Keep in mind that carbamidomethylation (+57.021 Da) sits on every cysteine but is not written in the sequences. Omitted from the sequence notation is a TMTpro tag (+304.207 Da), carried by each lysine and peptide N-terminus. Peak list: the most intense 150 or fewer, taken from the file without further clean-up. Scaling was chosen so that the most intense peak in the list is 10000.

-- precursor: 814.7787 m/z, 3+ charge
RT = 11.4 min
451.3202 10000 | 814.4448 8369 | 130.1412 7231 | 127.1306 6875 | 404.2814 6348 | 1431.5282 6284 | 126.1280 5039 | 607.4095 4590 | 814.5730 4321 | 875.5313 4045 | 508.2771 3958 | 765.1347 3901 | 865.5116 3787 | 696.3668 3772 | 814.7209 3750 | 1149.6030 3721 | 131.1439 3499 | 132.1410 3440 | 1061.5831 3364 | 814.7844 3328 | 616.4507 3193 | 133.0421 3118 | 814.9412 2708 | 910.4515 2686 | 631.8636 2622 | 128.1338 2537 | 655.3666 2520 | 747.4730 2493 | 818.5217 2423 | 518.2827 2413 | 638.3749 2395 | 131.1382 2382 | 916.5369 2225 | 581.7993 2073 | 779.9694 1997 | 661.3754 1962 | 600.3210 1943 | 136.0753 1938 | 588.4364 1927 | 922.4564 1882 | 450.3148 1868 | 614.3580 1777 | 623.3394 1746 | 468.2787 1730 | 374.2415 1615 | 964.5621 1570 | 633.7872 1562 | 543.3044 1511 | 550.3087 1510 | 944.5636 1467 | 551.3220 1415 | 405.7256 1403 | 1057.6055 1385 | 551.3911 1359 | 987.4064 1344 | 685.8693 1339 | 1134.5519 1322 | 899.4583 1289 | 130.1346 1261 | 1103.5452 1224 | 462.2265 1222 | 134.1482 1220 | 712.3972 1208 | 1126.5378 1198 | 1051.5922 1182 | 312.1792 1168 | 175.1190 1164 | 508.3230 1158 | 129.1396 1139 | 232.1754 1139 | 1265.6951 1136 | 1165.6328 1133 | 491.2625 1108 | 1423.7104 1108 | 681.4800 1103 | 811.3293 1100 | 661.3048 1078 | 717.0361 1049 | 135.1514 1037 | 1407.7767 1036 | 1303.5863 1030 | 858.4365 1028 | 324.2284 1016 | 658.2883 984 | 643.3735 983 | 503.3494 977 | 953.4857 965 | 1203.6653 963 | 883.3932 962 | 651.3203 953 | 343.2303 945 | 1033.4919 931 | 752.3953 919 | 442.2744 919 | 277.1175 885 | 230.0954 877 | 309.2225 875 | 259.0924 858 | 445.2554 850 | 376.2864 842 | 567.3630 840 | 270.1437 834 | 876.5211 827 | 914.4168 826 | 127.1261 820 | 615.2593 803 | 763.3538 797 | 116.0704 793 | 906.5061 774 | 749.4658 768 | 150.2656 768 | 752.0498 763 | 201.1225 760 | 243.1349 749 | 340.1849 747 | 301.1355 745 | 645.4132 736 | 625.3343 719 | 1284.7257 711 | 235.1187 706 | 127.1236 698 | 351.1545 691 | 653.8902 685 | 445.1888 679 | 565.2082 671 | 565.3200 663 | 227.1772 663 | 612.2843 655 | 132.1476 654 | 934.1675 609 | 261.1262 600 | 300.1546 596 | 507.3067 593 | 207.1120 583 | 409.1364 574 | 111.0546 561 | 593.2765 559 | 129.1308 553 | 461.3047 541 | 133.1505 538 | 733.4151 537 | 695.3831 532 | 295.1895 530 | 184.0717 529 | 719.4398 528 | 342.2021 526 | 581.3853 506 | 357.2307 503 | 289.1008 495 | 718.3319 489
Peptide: VVLMQCNIESVEEGVK, probability 99%
Modified residues: only the fixed ones
Molecular formula: C93[13C]14H182N22[15N]4O33S2
Calculated monoisotopic mass: 2441.3155 Da
Intensity explained: 32%
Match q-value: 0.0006
Source protein: Nuclear receptor-binding protein (NRBP1, Q9UHY1)
Residues: 444-459
Taxon: Homo sapiens
Neutral mass: 2441.314 Da
Residues the ladder does not order: L3-M4, C6-N7, I8-E9, V11-E13, G14-V15
Matched peaks:
126.1280  tag reporter
127.1236  tag reporter
127.1261  tag reporter
127.1306  tag reporter
128.1338  tag reporter
129.1308  tag reporter
129.1396  tag reporter
130.1346  tag reporter
130.1412  tag reporter
131.1382  tag reporter
131.1439  tag reporter
132.1410  tag reporter
132.1476  tag reporter
133.0421  immonium C(cam)
133.1505  tag reporter
134.1482  tag reporter
135.1514  tag reporter
376.2864  a1+
404.2814  b1+
445.1888  ESVE internal
451.3202  y1+
503.3494  b2+
588.4364  a3+
607.4095  y3+
695.3831  y10-H2O++
747.4730  b4+
875.5313  b5+
964.5621  y6+
1051.5922  y7+
1149.6030  b7+

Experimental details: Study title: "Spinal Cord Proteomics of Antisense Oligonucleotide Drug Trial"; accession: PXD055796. Species sampled: Homo sapiens. Sample details: run type: fraction series; material: spinal cord tissue; extract: high-pH reversed-phase peptide fraction; fraction: 87. The digesting enzyme was trypsin. MS2 spectra: HCD, acquired on Orbitrap Astral.